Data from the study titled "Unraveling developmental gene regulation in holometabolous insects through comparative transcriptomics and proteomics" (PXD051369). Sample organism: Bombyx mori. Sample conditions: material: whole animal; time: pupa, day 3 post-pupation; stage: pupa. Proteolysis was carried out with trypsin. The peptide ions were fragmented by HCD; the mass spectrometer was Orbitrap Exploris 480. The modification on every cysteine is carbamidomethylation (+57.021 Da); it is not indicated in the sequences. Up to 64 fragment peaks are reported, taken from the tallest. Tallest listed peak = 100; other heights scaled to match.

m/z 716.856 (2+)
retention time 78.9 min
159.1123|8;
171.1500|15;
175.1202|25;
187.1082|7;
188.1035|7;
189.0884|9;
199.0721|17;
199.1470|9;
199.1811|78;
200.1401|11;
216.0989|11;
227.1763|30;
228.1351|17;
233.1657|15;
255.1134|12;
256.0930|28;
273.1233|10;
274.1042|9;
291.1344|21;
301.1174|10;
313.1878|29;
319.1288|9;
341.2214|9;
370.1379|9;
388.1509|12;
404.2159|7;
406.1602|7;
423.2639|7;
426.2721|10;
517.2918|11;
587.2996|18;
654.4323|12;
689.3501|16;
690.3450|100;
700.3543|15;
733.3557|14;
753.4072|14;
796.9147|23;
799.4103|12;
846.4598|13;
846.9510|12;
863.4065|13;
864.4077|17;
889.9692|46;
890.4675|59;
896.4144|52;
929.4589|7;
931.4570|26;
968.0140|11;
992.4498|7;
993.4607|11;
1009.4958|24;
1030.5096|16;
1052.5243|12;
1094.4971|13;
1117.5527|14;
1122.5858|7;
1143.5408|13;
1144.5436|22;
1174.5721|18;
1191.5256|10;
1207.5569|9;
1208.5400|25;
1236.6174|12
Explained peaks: 199.1811 a(2), 227.1763 b(2), 863.4065 b(7), 341.2214 b(3), 992.4498 b(8)-H2O, 423.2639 y(3)
Possible identities:
1) ILNTEYEM(ox)YLK (0.90)
Calculated mass: 1431.6956 Da
Intensity explained: 13%
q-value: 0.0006
Neutral mass: 1431.697 Da
Residues the ladder does not order: T4-E7, Y9-K11